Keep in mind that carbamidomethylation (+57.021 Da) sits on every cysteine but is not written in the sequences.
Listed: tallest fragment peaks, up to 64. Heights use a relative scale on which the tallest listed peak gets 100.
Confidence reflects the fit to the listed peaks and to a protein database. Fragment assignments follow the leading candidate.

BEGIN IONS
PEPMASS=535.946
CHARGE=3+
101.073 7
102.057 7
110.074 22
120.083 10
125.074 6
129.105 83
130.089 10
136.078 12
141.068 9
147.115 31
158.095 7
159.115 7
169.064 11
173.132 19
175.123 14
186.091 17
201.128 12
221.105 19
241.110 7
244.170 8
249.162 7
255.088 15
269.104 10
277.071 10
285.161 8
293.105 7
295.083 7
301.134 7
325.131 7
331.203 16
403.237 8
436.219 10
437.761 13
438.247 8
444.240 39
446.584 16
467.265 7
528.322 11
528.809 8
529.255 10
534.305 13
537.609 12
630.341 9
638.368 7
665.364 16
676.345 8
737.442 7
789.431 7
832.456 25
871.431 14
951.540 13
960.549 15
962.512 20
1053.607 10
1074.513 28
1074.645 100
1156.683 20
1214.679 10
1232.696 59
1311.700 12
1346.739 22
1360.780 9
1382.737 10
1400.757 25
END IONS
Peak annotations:
147.115	y1
159.115	y3++
444.240	b9++
Assignment: KAKACVAGTSDAEAVK [tentative]
Neutral mass: 1604.816 Da

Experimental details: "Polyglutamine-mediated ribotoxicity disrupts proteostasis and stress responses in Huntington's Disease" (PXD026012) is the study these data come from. Species in the dataset: Homo sapiens and Mus musculus. Sample conditions: method: HCD, Orbitrap MS/MS peak list (MaxQuant). Digestion: trypsin. Fragment m/z values are singly charged equivalents where a charge could be assigned, and as recorded otherwise.